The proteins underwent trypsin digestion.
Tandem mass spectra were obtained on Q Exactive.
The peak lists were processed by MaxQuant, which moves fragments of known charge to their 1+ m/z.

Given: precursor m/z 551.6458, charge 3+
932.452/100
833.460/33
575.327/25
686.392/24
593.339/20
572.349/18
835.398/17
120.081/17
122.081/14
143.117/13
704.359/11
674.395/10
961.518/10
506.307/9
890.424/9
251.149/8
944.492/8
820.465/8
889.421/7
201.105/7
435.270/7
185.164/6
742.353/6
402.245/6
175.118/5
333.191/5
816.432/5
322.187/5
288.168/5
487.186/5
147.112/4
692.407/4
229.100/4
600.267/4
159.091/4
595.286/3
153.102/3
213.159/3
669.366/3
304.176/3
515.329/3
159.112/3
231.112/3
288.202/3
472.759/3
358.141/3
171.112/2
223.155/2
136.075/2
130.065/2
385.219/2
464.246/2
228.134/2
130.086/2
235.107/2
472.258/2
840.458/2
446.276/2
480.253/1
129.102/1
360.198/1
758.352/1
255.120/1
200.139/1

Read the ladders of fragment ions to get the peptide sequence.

Neutral mass 1651.916 Da (precursor m/z 551.6458, 3+).

y fragments, read from the C-terminus, starting with one water and one proton (19.018):
y1 175.118: +156.100 = R
y2 288.202: +113.084 = L/I
y3 402.245: +114.043 = N
y4 515.329: +113.084 = L/I
y5 572.349: +57.020 = G
y6 686.392: +114.043 = N
y7 833.460: +147.068 = F
y8 961.518: +128.058 = Q
The last y ion falls 691.40 short of MH+, which corresponds to an open gap

b ions: N-terminus first, starting mass one proton (1.007):
b2 251.149: +250.142 = a gap that fits H + L/I (order open)
b3 322.187: +71.038 = A
b4 435.270: +113.083 = L/I
b5 506.307: +71.037 = A
b6 593.339: +87.032 = S
b7 692.407: +99.068 = V
b8 820.465: +128.058 = Q

That gives <gap 250.142>ALASVQFNGLNLR; these steps do not settle the rest. Any L could be I.

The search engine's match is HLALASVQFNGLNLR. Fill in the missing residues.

- HL: calculated 250.143, observed 250.142
Calculated mass 1651.916 Da; observed 1651.916 Da.

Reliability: secure
Interpreted peaks:
* 175.118 = y1+
* 288.202 = y2+
* 402.245 = y3+
* 515.329 = y4+
* 572.349 = y5+
* 686.392 = y6+
* 833.460 = y7+
* 961.518 = y8+
* 251.149 = b2+
* 322.187 = b3+
* 435.270 = b4+
* 506.307 = b5+
* 593.339 = b6+
* 692.407 = b7+
* 820.465 = b8+
* 385.219 = y3-NH3+
* 669.366 = y6-NH3+
* 816.432 = y7-NH3+
* 944.492 = y8-NH3+
* 304.176 = b3-H2O+
* 575.327 = b6-H2O+
* 288.168 = b6-H2O++
* 674.395 = b7-H2O+
* 223.155 = a2+
* 143.117 = internal GL-CO
* 171.112 = internal GL
* 200.139 = internal VQ-CO
* 228.134 = internal VQ
* 120.081 = imm F